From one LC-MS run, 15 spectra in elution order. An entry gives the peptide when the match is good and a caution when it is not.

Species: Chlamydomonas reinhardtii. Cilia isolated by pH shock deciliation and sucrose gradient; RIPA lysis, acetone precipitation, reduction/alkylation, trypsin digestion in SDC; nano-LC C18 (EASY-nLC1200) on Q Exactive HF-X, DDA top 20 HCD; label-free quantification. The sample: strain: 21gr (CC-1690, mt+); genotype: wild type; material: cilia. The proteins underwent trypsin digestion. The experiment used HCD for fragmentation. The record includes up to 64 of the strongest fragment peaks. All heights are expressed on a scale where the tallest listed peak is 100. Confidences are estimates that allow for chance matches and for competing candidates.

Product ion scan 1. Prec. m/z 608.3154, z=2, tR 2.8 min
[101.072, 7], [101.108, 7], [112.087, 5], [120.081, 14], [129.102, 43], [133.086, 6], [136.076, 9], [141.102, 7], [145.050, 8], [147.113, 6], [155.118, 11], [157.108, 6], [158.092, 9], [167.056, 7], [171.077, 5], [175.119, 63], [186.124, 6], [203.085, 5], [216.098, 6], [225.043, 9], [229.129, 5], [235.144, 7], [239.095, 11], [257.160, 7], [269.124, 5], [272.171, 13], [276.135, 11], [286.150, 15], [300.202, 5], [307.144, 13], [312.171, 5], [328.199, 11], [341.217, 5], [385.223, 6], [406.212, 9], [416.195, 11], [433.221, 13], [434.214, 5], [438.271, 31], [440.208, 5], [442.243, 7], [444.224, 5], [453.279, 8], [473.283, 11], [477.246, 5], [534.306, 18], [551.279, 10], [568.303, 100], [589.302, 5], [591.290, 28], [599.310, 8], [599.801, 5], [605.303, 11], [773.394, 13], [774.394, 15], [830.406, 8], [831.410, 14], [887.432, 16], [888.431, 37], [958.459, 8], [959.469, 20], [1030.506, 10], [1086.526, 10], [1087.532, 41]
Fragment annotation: 101.108 -> a1; 112.087 -> imm(R-NH3); 157.108 -> y1-H2O; 158.092 -> y1-NH3; 175.119 -> y1; 186.124 -> b2; 257.160 -> b3; 300.202 -> a4; 328.199 -> b4; 385.223 -> b5; 442.243 -> b6; 444.224 -> y10++; 477.246 -> y4; 599.310 -> parent-NH3++; 605.303 -> y6; 773.394 -> y8; 774.394 -> y8 isotope; 830.406 -> y9; 831.410 -> y9 isotope; 887.432 -> y10; 888.431 -> y10 isotope; 958.459 -> y11; 959.469 -> y11 isotope; 1086.526 -> y13; 1087.532 -> y13 isotope
First choice: KGAAGGPAGANTSR with an M+1 precursor
Est. probability: 99%
Chemical formula: C48H83N19O18
Protein: Cilia- and flagella-associated protein 263 (CHLRE_17g717150v5, A0A2K3CQ22)
Species: Chlamydomonas reinhardtii

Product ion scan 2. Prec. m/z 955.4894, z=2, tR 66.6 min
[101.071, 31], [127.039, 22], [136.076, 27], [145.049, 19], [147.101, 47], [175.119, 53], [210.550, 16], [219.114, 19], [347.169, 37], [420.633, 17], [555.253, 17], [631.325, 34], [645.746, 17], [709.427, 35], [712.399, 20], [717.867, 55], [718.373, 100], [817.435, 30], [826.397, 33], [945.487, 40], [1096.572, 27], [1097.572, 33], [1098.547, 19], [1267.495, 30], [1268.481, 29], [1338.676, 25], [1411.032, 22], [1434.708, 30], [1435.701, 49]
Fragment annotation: 101.071 -> imm(Q); 175.119 -> y1; 219.114 -> b2; 347.169 -> b3; 555.253 -> b5-NH3; 631.325 -> y7; 717.867 -> y16++; 718.373 -> y16++ isotope; 1096.572 -> y12; 1097.572 -> y12 isotope; 1434.708 -> y16; 1435.701 -> y16 isotope
First choice: FAQQPPGSPGPLTPGAGSSR with an M+1 precursor
Est. probability: 80%

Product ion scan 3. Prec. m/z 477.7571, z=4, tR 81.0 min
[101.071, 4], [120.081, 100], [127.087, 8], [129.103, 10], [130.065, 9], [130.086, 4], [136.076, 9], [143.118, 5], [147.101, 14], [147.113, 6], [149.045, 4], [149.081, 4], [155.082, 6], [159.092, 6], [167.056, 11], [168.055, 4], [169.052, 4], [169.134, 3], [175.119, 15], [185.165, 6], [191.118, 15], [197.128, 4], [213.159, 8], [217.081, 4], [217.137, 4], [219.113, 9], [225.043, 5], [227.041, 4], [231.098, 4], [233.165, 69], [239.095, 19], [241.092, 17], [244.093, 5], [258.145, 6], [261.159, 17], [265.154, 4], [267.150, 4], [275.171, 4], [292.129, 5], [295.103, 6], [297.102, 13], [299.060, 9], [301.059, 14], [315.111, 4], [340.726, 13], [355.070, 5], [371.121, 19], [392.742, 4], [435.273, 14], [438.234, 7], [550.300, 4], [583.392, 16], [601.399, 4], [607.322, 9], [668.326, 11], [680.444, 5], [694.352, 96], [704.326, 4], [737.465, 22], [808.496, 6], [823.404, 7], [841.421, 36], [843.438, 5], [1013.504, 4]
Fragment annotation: 101.071 -> imm(Q); 129.103 -> b2++; 130.086 -> y1-NH3; 136.076 -> imm(Y); 147.113 -> y1; 159.092 -> imm(W); 258.145 -> y2-NH3; 275.171 -> y2; 438.234 -> y3; 668.326 -> y5; 1013.504 -> b9
First choice: KKEPWTDGALLTEYQK with an M+1 precursor
Est. probability: 75%

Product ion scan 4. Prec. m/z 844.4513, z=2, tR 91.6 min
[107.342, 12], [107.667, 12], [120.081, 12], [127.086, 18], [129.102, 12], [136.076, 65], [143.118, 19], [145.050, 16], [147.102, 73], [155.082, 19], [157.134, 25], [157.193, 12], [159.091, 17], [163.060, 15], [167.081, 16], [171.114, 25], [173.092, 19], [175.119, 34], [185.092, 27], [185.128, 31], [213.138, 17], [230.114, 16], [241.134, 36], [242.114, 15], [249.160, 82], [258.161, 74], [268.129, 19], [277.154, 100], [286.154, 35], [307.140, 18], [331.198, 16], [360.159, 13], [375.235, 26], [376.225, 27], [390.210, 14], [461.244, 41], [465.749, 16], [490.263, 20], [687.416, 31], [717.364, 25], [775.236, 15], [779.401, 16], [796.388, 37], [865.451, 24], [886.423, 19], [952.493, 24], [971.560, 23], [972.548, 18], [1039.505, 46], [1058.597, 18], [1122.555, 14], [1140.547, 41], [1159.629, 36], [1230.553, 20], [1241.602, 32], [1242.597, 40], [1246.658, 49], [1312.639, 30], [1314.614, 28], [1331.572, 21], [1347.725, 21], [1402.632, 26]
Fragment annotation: 129.102 -> a2; 175.119 -> y1; 286.154 -> y3-NH3; 390.210 -> y4; 461.244 -> y5; 687.416 -> y7; 971.560 -> y10; 1058.597 -> y11; 1159.629 -> y12; 1246.658 -> y13; 1347.725 -> y14
First choice: VGPSTSTSANVLLASAGR
Est. probability: 99%
Chemical formula: C70H122N22O26
Protein: Cyclic nucleotide-binding domain-containing protein (CHLRE_07g354650v5, A0A2K3DLJ1)
Species: Chlamydomonas reinhardtii

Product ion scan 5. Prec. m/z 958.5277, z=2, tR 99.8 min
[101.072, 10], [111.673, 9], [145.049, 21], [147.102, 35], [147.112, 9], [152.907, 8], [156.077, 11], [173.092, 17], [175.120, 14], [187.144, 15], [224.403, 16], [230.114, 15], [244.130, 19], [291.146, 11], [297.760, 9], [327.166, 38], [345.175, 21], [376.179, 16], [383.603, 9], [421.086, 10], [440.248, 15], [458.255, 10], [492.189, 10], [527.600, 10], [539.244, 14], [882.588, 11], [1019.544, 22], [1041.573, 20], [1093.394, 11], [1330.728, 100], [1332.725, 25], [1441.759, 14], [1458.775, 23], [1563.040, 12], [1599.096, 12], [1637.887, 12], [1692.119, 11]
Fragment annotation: 101.072 -> imm(Q); 173.092 -> b2; 175.120 -> y1; 244.130 -> b3; 327.166 -> b4-H2O; 345.175 -> b4; 440.248 -> b5-H2O; 458.255 -> b5; 1019.544 -> y10; 1330.728 -> y13; 1441.759 -> y14-NH3; 1458.775 -> y14
First choice: TAATIQPTIGAVQVTTSTR
Est. probability: 90%
Chemical formula: C81H142N24O29
Specificity: one end was not made by the enzyme

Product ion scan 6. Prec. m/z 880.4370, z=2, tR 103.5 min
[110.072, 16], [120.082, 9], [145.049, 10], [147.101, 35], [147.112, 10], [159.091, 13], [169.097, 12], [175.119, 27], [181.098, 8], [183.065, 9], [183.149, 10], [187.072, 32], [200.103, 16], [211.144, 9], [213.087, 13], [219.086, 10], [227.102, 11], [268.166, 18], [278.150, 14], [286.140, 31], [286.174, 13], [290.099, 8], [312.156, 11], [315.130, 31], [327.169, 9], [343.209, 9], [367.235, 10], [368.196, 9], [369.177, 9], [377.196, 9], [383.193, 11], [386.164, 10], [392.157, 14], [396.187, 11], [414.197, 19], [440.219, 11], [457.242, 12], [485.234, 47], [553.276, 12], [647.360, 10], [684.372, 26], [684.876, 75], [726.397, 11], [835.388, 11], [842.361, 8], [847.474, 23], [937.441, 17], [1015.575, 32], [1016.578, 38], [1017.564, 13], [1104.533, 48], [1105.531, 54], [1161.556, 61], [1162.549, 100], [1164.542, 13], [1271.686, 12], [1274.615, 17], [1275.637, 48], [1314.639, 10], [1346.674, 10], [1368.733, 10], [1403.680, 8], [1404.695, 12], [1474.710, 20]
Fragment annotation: 175.119 -> y1; 187.072 -> b2; 200.103 -> internal AGA; 268.166 -> internal LGP; 286.140 -> b3; 327.169 -> internal GPAT; 377.196 -> y3; 396.187 -> b5-H2O; 414.197 -> b5; 457.242 -> a6; 485.234 -> b6; 835.388 -> y7; 1104.533 -> y10; 1105.531 -> y10 isotope; 1161.556 -> y11; 1274.615 -> y12
First choice: DAVAGALGPATMQQAAMR with an M+1 precursor
Est. probability: 99%
Chemical formula: C72H123N23O24S2
Protein: EML-like second beta-propeller domain-containing protein (CHLRE_06g303400v5, A0A2K3DR49)
Species: Chlamydomonas reinhardtii

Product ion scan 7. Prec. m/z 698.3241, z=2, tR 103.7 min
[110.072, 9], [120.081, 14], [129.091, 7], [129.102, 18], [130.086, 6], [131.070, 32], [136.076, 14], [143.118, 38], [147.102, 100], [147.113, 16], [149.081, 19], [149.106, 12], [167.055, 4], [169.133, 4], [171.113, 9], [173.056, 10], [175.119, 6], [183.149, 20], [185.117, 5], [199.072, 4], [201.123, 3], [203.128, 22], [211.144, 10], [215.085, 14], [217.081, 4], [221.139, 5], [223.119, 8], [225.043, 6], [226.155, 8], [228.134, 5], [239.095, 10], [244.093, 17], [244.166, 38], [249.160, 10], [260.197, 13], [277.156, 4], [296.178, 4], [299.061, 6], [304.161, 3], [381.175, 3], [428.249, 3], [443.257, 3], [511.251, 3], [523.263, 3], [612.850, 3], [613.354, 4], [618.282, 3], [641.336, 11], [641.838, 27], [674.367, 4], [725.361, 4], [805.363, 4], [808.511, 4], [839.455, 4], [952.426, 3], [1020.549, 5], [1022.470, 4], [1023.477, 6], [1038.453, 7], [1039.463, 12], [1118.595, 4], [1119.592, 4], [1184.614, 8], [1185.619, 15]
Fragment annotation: 120.081 -> imm(F); 173.056 -> b2; 175.119 -> y1; 244.093 -> b3; 304.161 -> y2; 618.282 -> y5; 1038.453 -> y8; 1039.463 -> y8 isotope
First choice: DGAISFWNAEER with an M+1 precursor
Est. probability: 55%

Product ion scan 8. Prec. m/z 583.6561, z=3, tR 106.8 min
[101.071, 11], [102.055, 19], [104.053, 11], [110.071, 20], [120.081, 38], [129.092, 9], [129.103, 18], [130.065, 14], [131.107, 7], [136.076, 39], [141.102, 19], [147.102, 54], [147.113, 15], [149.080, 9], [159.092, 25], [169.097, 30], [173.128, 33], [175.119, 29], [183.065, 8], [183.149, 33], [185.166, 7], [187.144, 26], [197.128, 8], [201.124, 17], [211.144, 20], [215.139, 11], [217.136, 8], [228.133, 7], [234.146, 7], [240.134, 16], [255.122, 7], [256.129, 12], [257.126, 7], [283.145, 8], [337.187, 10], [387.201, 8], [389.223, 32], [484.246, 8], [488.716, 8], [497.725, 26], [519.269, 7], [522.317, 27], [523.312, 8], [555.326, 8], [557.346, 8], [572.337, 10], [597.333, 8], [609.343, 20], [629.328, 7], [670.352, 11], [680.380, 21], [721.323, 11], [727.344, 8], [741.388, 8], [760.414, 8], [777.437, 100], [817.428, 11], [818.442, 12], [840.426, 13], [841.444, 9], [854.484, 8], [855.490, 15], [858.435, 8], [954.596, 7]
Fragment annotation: 110.071 -> imm(H); 120.081 -> imm(F); 175.119 -> y1; 183.149 -> a2; 211.144 -> b2; 240.134 -> internal PAA; 256.129 -> internal PAS; 337.187 -> internal PPAA; 387.201 -> internal PAAF; 389.223 -> y7++; 522.317 -> y4; 609.343 -> y5; 680.380 -> y6; 760.414 -> y7-NH3; 777.437 -> y7; 840.426 -> b9-H2O; 858.435 -> b9
First choice: LPPAAFSSSLPASPHLR with an M+1 precursor
Est. probability: 99%
Chemical formula: C80H126N22O22
Protein: Uncharacterized protein (CHLRE_03g151150v5, A0A2K3DVQ4)
Species: Chlamydomonas reinhardtii

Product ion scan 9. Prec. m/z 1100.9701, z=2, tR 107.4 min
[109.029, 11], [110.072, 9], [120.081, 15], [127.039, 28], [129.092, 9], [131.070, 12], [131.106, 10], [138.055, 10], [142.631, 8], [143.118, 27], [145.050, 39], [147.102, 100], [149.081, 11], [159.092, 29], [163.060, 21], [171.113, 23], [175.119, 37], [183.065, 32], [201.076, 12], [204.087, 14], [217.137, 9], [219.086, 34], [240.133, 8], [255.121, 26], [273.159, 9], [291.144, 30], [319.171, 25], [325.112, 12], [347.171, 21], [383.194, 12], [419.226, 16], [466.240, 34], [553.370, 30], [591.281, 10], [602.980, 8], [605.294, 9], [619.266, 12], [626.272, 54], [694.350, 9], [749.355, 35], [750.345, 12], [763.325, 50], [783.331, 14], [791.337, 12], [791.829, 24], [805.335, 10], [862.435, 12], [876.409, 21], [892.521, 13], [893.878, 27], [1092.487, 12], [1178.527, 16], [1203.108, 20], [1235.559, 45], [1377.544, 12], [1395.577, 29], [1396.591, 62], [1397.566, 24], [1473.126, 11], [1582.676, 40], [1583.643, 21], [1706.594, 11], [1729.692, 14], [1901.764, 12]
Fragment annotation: 110.072 -> imm(H); 120.081 -> imm(F); 143.118 -> a2; 159.092 -> imm(W); 171.113 -> b2; 175.119 -> y1; 319.171 -> y3; 466.240 -> y4; 619.266 -> b6; 626.272 -> y5; 763.325 -> y6; 791.337 -> y13++; 876.409 -> y7; 1178.527 -> y10; 1235.559 -> y11; 1395.577 -> y12; 1396.591 -> y12 isotope
First choice: AVEDGFWC(cam)GSSQLHC(cam)FGSR with an M+1 precursor
Est. probability: 75%
Other contenders: AVEDGFWC(cam)GSSQ(deam)LHC(cam)FGSR - 10%
Deamidation and a 13C precursor both add about 1 Da.
Protein: PhoD-like phosphatase domain-containing protein (CHLRE_01g045150v5, A0A2K3E7N7)
Species: Chlamydomonas reinhardtii

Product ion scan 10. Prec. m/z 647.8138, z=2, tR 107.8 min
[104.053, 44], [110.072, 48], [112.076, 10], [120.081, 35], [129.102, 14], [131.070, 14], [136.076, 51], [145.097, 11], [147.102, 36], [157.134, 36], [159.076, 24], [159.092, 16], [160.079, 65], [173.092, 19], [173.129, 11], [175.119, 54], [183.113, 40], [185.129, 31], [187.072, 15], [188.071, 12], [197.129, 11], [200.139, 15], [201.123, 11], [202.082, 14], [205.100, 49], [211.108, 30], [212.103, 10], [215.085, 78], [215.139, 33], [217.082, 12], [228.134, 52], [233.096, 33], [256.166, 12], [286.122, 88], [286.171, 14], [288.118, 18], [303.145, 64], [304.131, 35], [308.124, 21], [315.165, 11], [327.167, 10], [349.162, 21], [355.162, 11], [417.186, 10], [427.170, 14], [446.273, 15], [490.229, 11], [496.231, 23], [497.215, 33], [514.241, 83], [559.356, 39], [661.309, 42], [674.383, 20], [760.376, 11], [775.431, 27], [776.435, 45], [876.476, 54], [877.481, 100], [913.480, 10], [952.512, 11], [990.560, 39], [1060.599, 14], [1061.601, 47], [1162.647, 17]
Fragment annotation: 110.072 -> imm(H); 120.081 -> imm(F); 136.076 -> imm(Y); 200.139 -> a2; 211.108 -> b2-NH3; 228.134 -> b2; 303.145 -> y2; 308.124 -> internal SGY; 315.165 -> b3; 349.162 -> internal PNH; 355.162 -> b4-NH3; 417.186 -> y3; 496.231 -> y4-H2O; 497.215 -> y4-NH3; 514.241 -> y4; 661.309 -> y5; 760.376 -> y6
First choice: LNSGYVFPNHF
Est. probability: 99%
Chemical formula: C62H83N15O16
Protein: Uncharacterized protein (CHLRE_02g142126v5, A8JDK1)
Species: Chlamydomonas reinhardtii
Specificity: one end was not made by the enzyme

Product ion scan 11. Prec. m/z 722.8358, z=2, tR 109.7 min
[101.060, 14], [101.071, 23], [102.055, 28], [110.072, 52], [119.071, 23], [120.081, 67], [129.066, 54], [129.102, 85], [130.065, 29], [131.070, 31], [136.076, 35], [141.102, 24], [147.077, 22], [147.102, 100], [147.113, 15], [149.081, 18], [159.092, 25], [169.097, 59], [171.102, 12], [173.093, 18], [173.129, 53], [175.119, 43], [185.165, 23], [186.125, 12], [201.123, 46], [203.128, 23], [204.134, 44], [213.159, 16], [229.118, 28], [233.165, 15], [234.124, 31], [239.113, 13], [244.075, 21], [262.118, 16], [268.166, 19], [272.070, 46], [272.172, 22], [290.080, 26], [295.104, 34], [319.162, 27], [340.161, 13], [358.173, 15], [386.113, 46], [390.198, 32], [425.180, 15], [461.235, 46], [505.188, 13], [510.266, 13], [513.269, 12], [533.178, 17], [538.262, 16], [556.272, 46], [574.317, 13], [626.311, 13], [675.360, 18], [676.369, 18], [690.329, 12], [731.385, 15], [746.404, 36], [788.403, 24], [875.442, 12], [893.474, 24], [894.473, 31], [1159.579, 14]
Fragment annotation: 102.055 -> a1; 120.081 -> imm(F); 129.102 -> y1-H2O; 147.113 -> y1; 186.125 -> y2-H2O; 204.134 -> y2; 272.070 -> b2-H2O; 290.080 -> b2; 319.162 -> y3; 386.113 -> b3-H2O; 390.198 -> y4; 461.235 -> y5; 533.178 -> b4-H2O; 574.317 -> y6; 675.360 -> y7; 676.369 -> y7 isotope; 746.404 -> y8; 893.474 -> y9; 894.473 -> y9 isotope
First choice: EC(cam)NFFATIAADGK with an M+1 precursor
Est. probability: 99%
Chemical formula: C63H94N16O21S

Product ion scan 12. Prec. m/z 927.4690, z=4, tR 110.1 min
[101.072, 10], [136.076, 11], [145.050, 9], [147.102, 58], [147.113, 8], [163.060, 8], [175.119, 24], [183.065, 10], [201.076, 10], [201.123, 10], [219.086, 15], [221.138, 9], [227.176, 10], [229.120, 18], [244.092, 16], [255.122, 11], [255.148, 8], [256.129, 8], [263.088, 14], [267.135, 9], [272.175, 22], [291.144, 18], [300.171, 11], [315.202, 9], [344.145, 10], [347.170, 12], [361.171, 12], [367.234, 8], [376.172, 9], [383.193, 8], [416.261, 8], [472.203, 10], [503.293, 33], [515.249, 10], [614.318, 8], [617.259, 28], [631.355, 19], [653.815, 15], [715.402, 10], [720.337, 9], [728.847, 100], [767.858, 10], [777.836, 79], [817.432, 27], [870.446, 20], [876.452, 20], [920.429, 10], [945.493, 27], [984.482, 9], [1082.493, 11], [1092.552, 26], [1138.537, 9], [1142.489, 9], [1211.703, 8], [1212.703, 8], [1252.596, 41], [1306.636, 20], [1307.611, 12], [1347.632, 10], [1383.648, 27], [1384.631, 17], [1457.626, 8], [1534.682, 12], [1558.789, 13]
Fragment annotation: 101.072 -> imm(Q); 175.119 -> y1; 503.293 -> y4; 614.318 -> b6; 653.815 -> y13++; 767.858 -> y15++; 1138.537 -> y11; 1306.636 -> y13
First choice: VDSAQLPGAAGASNARPPTAAGPIPMPASSTDSSALSQR with an M+2 precursor
Est. probability: 60%

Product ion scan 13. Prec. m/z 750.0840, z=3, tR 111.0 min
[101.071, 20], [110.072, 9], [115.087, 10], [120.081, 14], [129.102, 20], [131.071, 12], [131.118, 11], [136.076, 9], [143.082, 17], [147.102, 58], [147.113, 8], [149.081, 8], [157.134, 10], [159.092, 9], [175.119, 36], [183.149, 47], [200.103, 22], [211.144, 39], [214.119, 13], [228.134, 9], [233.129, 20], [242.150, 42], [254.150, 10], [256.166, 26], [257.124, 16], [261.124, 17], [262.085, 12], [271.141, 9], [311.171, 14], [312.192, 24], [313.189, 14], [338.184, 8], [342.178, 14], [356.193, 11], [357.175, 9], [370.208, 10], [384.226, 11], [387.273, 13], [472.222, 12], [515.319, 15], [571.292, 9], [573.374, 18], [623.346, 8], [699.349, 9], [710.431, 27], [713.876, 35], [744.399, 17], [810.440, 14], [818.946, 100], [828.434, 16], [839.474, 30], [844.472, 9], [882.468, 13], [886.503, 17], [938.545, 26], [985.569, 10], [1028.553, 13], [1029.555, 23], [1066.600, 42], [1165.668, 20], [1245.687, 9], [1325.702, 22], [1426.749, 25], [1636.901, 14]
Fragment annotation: 101.071 -> imm(Q); 110.072 -> imm(H); 115.087 -> a2; 143.082 -> b2; 175.119 -> y1; 183.149 -> internal PI-CO; 200.103 -> internal QA; 211.144 -> internal PI; 228.134 -> internal VQ; 242.150 -> internal IQ; 254.150 -> internal GVP; 256.166 -> b3; 257.124 -> internal QAG; 262.085 -> internal TC(cam); 312.192 -> internal PIT; 313.189 -> internal AIQ; 356.193 -> internal QAGV; 357.175 -> internal QVE; 370.208 -> internal IQAG; 384.226 -> b4; 387.273 -> y3; 472.222 -> internal PITC(cam); 571.292 -> internal PITC(cam)V; 573.374 -> y5; 699.349 -> internal PITC(cam)VQ; 710.431 -> y6; 713.876 -> y12++; 810.440 -> y14-NH3++; 818.946 -> y14++; 839.474 -> y7; 938.545 -> y8; 1028.553 -> b20-NH3++; 1066.600 -> y9; 1165.668 -> y10; 1325.702 -> y11; 1426.749 -> y12
First choice: AAIQAGVPITC(cam)VQVEHSVLVR with an M+1 precursor
Est. probability: 99%
Chemical formula: C98H167N29O29S

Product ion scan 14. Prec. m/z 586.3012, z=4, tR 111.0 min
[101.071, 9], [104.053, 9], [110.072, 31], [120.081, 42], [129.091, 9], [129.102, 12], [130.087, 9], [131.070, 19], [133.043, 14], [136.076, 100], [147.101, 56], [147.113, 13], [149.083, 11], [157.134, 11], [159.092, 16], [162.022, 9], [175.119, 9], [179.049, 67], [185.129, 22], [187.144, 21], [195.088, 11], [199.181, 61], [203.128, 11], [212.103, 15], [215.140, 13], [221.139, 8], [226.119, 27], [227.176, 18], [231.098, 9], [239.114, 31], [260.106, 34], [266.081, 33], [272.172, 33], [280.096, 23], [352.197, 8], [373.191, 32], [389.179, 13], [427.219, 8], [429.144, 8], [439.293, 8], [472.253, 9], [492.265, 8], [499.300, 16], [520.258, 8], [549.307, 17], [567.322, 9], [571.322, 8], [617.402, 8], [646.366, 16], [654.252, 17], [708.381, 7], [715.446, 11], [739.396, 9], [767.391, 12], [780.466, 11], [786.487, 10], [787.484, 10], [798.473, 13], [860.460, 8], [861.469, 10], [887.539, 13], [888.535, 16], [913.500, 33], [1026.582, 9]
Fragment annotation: 104.053 -> imm(M); 110.072 -> imm(H); 136.076 -> imm(Y); 175.119 -> y1; 272.172 -> y2; 472.253 -> y4; 571.322 -> y5; 617.402 -> b5; 708.381 -> y6; 780.466 -> b6
First choice: KVILYYYLEDDSMHVAEPR with an M+1 precursor
Est. probability: 75%

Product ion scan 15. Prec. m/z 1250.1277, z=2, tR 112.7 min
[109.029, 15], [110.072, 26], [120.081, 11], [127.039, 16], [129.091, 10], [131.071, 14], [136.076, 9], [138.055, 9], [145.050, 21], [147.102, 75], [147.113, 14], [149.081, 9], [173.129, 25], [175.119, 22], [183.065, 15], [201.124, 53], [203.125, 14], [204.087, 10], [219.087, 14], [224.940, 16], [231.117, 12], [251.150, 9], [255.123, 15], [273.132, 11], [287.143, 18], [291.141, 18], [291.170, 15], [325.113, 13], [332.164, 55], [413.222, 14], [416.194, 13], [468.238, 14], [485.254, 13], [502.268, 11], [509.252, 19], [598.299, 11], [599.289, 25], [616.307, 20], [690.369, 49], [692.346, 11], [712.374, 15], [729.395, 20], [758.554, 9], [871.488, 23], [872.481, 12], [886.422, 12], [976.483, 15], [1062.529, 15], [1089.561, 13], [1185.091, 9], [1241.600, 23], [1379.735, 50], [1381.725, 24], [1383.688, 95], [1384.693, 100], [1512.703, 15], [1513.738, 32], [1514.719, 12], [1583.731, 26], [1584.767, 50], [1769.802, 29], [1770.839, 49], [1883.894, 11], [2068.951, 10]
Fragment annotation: 110.072 -> imm(H); 173.129 -> a2; 175.119 -> y1; 201.124 -> b2; 332.164 -> b3; 413.222 -> b4-H2O; 416.194 -> internal MVAN; 485.254 -> internal ANIW; 502.268 -> b5; 598.299 -> b6-H2O; 599.289 -> b6-NH3; 616.307 -> b6; 692.346 -> y12++; 712.374 -> b7-NH3; 729.395 -> b7; 1062.529 -> y9; 1383.688 -> y12; 1384.693 -> y12 isotope; 1512.703 -> y13
First choice: TVMVANIWAEPSHNEETLSTLR with an M+1 precursor
Est. probability: 90%
Chemical formula: C108H172N30O36S